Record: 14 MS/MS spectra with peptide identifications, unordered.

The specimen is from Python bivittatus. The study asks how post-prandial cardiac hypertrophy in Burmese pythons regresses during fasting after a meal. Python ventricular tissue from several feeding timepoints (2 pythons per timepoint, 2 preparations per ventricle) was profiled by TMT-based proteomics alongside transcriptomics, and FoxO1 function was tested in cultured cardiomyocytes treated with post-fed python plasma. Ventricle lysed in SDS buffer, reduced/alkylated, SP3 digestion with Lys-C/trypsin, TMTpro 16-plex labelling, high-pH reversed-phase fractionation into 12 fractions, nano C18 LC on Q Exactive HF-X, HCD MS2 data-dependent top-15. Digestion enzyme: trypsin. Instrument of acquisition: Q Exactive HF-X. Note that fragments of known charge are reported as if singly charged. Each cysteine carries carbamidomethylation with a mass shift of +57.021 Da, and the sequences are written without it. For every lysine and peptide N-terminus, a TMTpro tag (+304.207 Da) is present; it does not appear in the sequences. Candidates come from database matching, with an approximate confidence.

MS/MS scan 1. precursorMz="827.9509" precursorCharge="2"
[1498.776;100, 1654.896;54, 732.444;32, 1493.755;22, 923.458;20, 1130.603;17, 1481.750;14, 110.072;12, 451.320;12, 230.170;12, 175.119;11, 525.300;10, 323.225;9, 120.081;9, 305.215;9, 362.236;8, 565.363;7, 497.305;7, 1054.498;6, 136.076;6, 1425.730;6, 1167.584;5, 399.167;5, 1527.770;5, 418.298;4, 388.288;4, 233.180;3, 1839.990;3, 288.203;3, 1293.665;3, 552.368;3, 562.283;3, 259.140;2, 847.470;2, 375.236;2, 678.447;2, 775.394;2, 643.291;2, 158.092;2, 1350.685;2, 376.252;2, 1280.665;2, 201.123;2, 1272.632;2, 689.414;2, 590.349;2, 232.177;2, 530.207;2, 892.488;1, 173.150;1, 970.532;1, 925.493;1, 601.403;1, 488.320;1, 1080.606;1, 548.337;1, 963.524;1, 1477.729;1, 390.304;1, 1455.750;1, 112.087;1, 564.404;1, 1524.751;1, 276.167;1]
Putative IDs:
1) GYPWDMLIVTR (0.99)
Intensity explained: 45%; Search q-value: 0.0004; Measured neutral mass: 1653.887 Da
Ions assigned:
- Imm-R-NH3, 112.087
- Imm-Y, 136.076
- y1-NH3, 158.092
- y1, 175.119
- y2-NH3, 259.140
- y2, 276.167
- intact tag, 305.215
- b1, 362.236
- y3, 375.236
- int. PWD, 399.167
- y4, 488.320
- a2, 497.305
- b2, 525.300
- int. PWDM, 530.207
- y5, 601.403
- int. PWDML, 643.291
- y6, 732.444
- y7, 847.470
- b5, 923.458
- b6, 1054.498
- y9, 1130.603
- b7, 1167.584
- b8, 1280.665
- y10, 1293.665
- prec, 1654.896

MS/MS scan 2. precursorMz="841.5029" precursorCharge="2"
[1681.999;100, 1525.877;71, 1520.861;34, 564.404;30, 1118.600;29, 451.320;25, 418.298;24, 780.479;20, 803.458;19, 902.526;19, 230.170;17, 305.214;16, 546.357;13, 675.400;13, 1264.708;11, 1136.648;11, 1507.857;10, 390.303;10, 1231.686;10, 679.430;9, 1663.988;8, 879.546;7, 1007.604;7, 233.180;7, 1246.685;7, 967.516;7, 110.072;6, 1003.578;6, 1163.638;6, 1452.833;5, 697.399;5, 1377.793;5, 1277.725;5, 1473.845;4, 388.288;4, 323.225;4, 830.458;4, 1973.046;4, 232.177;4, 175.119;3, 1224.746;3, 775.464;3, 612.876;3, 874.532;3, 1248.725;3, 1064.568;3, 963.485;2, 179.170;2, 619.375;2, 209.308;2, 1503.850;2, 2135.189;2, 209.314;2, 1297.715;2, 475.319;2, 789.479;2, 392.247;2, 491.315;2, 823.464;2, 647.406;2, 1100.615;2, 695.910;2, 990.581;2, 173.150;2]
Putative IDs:
1) LQEQVTDLK (0.99)
Intensity explained: 60%; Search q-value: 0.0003; Measured neutral mass: 1680.991 Da
Ions assigned:
- intact tag, 305.214
- a1, 390.303
- b1, 418.298
- y1, 451.320
- b2, 546.357
- y2, 564.404
- a3, 647.406
- b3, 675.400
- y3, 679.430
- a4, 775.464
- y4, 780.479
- b4, 803.458
- a5, 874.532
- y5, 879.546
- b5, 902.526
- y6-NH3, 990.581
- b6, 1003.578
- y6, 1007.604
- b7, 1118.600
- y7, 1136.648
- b8, 1231.686
- y8-H2O, 1246.685
- y8, 1264.708
- prec, 1681.999

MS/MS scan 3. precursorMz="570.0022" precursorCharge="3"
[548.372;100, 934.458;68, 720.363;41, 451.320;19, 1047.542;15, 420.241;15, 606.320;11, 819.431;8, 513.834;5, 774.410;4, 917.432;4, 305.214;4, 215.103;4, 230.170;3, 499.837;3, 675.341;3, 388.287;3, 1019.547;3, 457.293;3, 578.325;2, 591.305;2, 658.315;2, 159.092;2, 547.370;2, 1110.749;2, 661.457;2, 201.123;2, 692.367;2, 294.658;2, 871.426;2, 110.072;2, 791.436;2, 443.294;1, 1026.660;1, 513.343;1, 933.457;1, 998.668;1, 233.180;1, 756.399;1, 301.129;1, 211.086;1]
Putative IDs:
1) DWNVDLIPK (0.99)
Intensity explained: 86%; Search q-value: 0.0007; Measured neutral mass: 1706.985 Da
Ions assigned:
- Imm-W, 159.092
- int. VD, 215.103
- int. WN, 301.129
- intact tag, 305.214
- b1, 420.241
- y1, 451.320
- y2, 548.372
- a2, 578.325
- b2, 606.320
- y3, 661.457
- a3, 692.367
- b3, 720.363
- a4, 791.436
- b4, 819.431
- b5-NH3, 917.432
- b5, 934.458
- a6, 1019.547
- b6, 1047.542

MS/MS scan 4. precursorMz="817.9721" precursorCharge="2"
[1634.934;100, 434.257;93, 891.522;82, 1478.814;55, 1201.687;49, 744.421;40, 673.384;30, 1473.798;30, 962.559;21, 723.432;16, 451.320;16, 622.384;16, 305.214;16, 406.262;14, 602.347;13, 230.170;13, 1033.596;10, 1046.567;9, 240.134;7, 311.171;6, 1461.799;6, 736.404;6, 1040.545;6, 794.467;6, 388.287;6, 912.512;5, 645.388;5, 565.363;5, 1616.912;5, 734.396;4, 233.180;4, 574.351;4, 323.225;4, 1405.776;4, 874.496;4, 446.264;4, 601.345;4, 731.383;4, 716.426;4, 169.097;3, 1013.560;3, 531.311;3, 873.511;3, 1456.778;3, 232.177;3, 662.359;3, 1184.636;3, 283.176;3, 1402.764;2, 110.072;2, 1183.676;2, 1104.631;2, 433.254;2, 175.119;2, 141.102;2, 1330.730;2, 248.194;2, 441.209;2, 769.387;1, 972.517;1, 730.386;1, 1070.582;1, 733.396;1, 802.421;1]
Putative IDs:
1) EPAAAPATGNK (0.99)
Intensity explained: 76%; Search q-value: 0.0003; Measured neutral mass: 1633.930 Da
Ions assigned:
- int. PA-CO, 141.102
- int. PA, 169.097
- int. PAA, 240.134
- intact tag, 305.214
- int. PAAA, 311.171
- a1, 406.262
- b1, 434.257
- int. PATGN, 441.209
- y6^2+, 446.264
- y1, 451.320
- b2, 531.311
- y2, 565.363
- a3, 574.351
- y10^2+, 601.345
- b3, 602.347
- y3, 622.384
- a4, 645.388
- b4, 673.384
- a5, 716.426
- y4, 723.432
- b5, 744.421
- y5, 794.467
- y6-H2O, 873.511
- y6-NH3, 874.496
- y6, 891.522
- b7, 912.512
- y7, 962.559
- b8, 1013.560
- y8, 1033.596
- b9, 1070.582
- y9, 1104.631
- y10-H2O, 1183.676
- y10, 1201.687
- prec, 1634.934

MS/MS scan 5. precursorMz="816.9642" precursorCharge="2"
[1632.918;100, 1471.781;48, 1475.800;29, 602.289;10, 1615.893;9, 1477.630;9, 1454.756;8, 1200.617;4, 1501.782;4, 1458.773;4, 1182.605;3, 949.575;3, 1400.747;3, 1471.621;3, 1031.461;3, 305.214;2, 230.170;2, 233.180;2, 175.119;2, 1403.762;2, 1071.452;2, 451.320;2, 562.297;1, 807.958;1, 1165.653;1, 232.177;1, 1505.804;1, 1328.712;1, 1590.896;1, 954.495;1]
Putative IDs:
1) YSENRVEK (0.90)
Intensity explained: 44%; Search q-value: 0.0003; Measured neutral mass: 1631.914 Da
Ions assigned:
- intact tag, 305.214
- y1, 451.320
- prec-H2O^2+, 807.958
- y5, 949.575
- b5, 954.495
- y7, 1165.653
- b7, 1182.605
- prec, 1632.918

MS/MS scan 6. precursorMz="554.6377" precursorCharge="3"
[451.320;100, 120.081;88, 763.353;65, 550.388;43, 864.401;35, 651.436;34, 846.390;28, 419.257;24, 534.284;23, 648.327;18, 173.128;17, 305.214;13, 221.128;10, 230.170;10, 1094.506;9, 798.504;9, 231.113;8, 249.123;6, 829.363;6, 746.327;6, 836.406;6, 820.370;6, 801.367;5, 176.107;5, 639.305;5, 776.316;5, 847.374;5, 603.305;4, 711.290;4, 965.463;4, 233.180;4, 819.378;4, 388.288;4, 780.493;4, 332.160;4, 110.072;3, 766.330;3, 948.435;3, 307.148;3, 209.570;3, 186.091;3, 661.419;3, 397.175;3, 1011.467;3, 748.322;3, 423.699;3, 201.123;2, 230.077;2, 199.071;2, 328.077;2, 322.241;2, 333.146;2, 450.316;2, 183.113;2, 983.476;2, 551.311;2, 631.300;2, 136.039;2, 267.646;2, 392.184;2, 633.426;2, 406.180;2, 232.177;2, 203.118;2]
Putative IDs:
1) NDNDTFTVK (0.99)
Intensity explained: 82%; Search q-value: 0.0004; Measured neutral mass: 1660.891 Da
Ions assigned:
- Imm-F, 120.081
- int. TV-CO, 173.128
- int. TV-H2O, 183.113
- int. TV, 201.123
- int. TF-CO, 221.128
- int. DN, 230.077
- int. TF-H2O, 231.113
- int. TF, 249.123
- intact tag, 305.214
- b1, 419.257
- y1, 451.320
- b2, 534.284
- y2, 550.388
- b3-NH3, 631.300
- y3-H2O, 633.426
- b3, 648.327
- y3, 651.436
- b4-NH3, 746.327
- b4, 763.353
- y4-H2O, 780.493
- y4, 798.504
- a5, 836.406
- b5-H2O, 846.390
- b5-NH3, 847.374
- b5, 864.401
- a6, 983.476
- b6, 1011.467
- b7-H2O, 1094.506

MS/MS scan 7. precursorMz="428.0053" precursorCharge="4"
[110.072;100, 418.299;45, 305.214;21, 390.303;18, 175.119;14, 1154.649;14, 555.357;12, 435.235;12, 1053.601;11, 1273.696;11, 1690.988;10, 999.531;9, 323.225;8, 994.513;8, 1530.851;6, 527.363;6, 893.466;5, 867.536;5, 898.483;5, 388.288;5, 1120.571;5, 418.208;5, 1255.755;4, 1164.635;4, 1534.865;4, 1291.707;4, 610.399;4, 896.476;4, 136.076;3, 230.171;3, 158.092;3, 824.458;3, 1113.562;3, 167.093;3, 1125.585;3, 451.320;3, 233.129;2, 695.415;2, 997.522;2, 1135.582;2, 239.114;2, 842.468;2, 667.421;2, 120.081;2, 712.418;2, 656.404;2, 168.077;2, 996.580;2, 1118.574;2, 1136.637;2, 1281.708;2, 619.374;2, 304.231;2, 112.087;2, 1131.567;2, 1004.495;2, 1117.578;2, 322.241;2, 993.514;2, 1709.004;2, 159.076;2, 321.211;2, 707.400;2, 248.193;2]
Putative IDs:
1) IHTGEKPYR (0.85)
2) LHTGEKPYR (0.15)
These differ only by I and L, which have the same mass.
Intensity explained: 70%; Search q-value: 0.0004; Measured neutral mass: 1707.992 Da
Ions assigned for the leading candidate:
- Imm-H, 110.072
- Imm-R-NH3, 112.087
- Imm-Y, 136.076
- y1-NH3, 158.092
- int. TG, 159.076
- y1, 175.119
- int. HT, 239.114
- intact tag, 305.214
- a1, 390.303
- y3-NH3, 418.208
- b1, 418.299
- y3, 435.235
- a2, 527.363
- b2, 555.357
- int. GEK, 619.374
- b3, 656.404
- b4-H2O, 695.415
- b5-H2O, 824.458
- b5, 842.468
- y4, 867.536
- y5, 996.580
- y6, 1053.601
- y7-H2O, 1136.637
- y7, 1154.649
- y8-H2O, 1273.696
- y8, 1291.707
- prec, 1709.004

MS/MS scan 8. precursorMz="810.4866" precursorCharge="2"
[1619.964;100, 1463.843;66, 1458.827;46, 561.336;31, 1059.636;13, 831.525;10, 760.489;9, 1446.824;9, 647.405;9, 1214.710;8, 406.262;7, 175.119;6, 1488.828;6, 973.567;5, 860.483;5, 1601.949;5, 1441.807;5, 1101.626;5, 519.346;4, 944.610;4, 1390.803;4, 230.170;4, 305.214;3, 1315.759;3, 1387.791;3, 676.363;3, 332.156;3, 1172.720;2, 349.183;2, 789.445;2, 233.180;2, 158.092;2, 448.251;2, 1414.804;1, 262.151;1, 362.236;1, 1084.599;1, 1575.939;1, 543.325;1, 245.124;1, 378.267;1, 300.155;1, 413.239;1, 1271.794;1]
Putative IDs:
1) TLQLALDLVSSR (0.99)
Intensity explained: 61%; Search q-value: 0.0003; Measured neutral mass: 1618.959 Da
Ions assigned:
- y1-NH3, 158.092
- y1, 175.119
- y2-NH3, 245.124
- y2, 262.151
- int. ALD, 300.155
- intact tag, 305.214
- y3-NH3, 332.156
- y3, 349.183
- a1, 378.267
- b1, 406.262
- int. LALD, 413.239
- y4, 448.251
- b2, 519.346
- y5-H2O, 543.325
- y5, 561.336
- b3, 647.405
- y6, 676.363
- b4, 760.489
- y7, 789.445
- b5, 831.525
- y8, 860.483
- b6, 944.610
- y9, 973.567
- b7, 1059.636
- y10-NH3, 1084.599
- y10, 1101.626
- b8, 1172.720
- y11, 1214.710
- b9, 1271.794
- prec, 1619.964

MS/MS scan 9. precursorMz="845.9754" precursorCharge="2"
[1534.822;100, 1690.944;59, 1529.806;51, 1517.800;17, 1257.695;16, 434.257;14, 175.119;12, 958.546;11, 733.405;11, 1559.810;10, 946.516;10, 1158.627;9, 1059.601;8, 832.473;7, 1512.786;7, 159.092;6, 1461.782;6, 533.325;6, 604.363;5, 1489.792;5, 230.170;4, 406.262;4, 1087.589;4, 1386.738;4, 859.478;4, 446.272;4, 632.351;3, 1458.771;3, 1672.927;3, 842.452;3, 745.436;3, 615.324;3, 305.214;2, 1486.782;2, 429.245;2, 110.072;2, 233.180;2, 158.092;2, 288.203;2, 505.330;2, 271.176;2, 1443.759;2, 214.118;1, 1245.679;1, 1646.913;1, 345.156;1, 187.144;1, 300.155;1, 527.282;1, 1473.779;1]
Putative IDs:
1) EVAEVNLWGTIR (0.99)
Intensity explained: 49%; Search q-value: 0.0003; Measured neutral mass: 1689.936 Da
Ions assigned:
- y1-NH3, 158.092
- Imm-W, 159.092
- y1, 175.119
- y2-NH3, 271.176
- y2, 288.203
- int. VAE, 300.155
- intact tag, 305.214
- int. WGT, 345.156
- a1, 406.262
- y4-NH3, 429.245
- b1, 434.257
- y4, 446.272
- a2, 505.330
- b2, 533.325
- b3, 604.363
- y5-NH3, 615.324
- y5, 632.351
- b4, 733.405
- y6, 745.436
- b5, 832.473
- y7-NH3, 842.452
- y7, 859.478
- b6, 946.516
- y8, 958.546
- b7, 1059.601
- y9, 1087.589
- y10, 1158.627
- b8, 1245.679
- y11, 1257.695
- prec, 1690.944

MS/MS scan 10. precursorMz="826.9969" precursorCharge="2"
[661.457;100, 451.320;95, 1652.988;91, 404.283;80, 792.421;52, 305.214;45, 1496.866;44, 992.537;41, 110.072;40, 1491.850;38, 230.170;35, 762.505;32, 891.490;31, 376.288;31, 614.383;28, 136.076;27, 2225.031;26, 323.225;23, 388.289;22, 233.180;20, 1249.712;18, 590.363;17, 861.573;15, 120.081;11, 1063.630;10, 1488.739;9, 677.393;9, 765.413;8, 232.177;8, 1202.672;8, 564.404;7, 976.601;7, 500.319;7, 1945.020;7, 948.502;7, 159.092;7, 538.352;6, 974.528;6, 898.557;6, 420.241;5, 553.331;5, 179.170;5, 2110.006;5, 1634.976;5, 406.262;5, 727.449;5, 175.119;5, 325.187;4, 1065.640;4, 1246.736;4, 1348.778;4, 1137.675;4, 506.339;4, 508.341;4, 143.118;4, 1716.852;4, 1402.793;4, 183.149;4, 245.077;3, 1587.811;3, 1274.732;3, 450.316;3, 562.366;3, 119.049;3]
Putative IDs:
1) VWSDVTPLK (0.99)
Intensity explained: 60%; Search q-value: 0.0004; Measured neutral mass: 1651.979 Da
Ions assigned:
- Imm-W, 159.092
- intact tag, 305.214
- a1, 376.288
- b1, 404.283
- y1, 451.320
- a2, 562.366
- y2, 564.404
- b2, 590.363
- y3, 661.457
- b3, 677.393
- y4, 762.505
- b4, 792.421
- y5, 861.573
- b5, 891.490
- b6-H2O, 974.528
- y6, 976.601
- b6, 992.537
- y7, 1063.630
- b8, 1202.672
- y8, 1249.712
- prec, 1652.988

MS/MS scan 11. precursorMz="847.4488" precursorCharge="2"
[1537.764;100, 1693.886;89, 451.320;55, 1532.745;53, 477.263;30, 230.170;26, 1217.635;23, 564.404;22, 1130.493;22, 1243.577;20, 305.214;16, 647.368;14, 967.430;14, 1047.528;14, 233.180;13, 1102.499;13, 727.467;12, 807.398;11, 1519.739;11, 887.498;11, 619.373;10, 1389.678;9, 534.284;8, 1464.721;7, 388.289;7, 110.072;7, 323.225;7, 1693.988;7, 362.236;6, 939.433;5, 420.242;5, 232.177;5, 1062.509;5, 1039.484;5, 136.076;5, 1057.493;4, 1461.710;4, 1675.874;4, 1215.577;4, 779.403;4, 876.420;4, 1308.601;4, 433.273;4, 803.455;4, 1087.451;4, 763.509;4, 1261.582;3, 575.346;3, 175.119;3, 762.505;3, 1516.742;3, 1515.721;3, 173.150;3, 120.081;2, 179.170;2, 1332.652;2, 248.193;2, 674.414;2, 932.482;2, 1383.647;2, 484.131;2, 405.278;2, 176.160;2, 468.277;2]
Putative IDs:
1) GDGLCCYLK (0.99)
Intensity explained: 55%; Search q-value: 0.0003; Measured neutral mass: 1692.883 Da
Ions assigned:
- Imm-Y, 136.076
- intact tag, 305.214
- b1, 362.236
- y1, 451.320
- b2, 477.263
- int. CCY, 484.131
- b3, 534.284
- y2, 564.404
- a4, 619.373
- b4, 647.368
- y3, 727.467
- a5, 779.403
- b5, 807.398
- y4, 887.498
- a6, 939.433
- b6, 967.430
- y5, 1047.528
- a7, 1102.499
- b7, 1130.493
- a8, 1215.577
- y7, 1217.635
- b8, 1243.577
- y8, 1332.652
- prec, 1693.886

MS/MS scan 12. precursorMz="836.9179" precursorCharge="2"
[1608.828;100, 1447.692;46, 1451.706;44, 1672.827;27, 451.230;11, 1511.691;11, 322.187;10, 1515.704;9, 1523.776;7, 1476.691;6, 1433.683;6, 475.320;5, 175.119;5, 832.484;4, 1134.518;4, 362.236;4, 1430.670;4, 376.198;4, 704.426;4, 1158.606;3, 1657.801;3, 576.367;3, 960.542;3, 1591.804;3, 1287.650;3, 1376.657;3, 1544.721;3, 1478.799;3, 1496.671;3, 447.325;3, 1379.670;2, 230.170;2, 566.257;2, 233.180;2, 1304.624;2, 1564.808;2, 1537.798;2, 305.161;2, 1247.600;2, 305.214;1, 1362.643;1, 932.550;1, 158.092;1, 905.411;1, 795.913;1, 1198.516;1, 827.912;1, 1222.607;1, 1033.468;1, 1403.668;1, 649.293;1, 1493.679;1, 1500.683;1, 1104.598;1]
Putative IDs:
1) GISQEQM[Oxidation]QEFR (0.90)
Intensity explained: 22%; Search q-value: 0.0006; Measured neutral mass: 1671.821 Da
Ions assigned:
- y1-NH3, 158.092
- y1, 175.119
- y2-NH3, 305.161
- intact tag, 305.214
- y2, 322.187
- b1, 362.236
- a2, 447.325
- y3, 451.230
- b2, 475.320
- prec-H2O^2+, 827.912
- y9-CH4SO, 1134.518
- b8-CH4SO, 1158.606
- y9, 1198.516
- b8, 1222.607
- y10-CH4SO, 1247.600
- b9-CH4SO, 1287.650
- prec, 1672.827

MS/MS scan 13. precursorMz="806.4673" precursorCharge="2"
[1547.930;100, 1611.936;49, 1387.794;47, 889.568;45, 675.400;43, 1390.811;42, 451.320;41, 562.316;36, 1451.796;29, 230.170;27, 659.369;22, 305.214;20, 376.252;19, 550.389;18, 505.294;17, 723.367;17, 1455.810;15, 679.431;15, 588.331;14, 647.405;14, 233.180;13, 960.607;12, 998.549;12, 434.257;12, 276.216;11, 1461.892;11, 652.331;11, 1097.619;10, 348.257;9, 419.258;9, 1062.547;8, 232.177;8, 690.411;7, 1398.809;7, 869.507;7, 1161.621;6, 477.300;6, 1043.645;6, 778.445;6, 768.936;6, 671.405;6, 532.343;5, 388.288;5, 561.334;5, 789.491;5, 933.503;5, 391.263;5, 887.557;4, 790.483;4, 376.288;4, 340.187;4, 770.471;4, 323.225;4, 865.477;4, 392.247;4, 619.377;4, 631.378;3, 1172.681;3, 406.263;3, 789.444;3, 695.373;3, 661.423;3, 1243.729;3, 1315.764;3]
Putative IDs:
1) AEM[Oxidation]APIEVK (0.99)
Intensity explained: 43%; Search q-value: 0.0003; Measured neutral mass: 1610.920 Da
Ions assigned:
- intact tag, 305.214
- int. PIE, 340.187
- a1, 348.257
- b1, 376.252
- y1, 451.320
- a2, 477.300
- b2, 505.294
- y2, 550.389
- b3-CH4SO, 588.331
- b3, 652.331
- b4-CH4SO, 659.369
- y3-H2O, 661.423
- y3, 679.431
- a4, 695.373
- b4, 723.367
- b6-CH4SO, 869.507
- y5, 889.568
- b6, 933.503
- y6, 960.607
- b7-CH4SO, 998.549
- y7-CH4SO, 1043.645
- b7, 1062.547
- b8-CH4SO, 1097.619
- b8, 1161.621
- y8-CH4SO, 1172.681
- prec, 1611.936

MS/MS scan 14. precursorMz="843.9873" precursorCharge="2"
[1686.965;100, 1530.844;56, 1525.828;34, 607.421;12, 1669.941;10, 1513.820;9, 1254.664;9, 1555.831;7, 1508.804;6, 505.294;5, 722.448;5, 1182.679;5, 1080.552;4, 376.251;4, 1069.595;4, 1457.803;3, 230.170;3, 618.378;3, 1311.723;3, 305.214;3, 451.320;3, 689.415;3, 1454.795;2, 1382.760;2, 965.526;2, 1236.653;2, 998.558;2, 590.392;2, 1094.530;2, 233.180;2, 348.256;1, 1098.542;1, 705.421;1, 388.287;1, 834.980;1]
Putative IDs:
1) AEIAFEDRK (0.99)
Intensity explained: 52%; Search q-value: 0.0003; Measured neutral mass: 1685.960 Da
Ions assigned:
- intact tag, 305.214
- a1, 348.256
- b1, 376.251
- y1, 451.320
- b2, 505.294
- y2, 607.421
- b3, 618.378
- b4, 689.415
- y3-NH3, 705.421
- y3, 722.448
- prec-H2O^2+, 834.980
- b6, 965.526
- y5, 998.558
- y6, 1069.595
- b7, 1080.552
- y7, 1182.679
- b8, 1236.653
- y8, 1311.723
- prec, 1686.965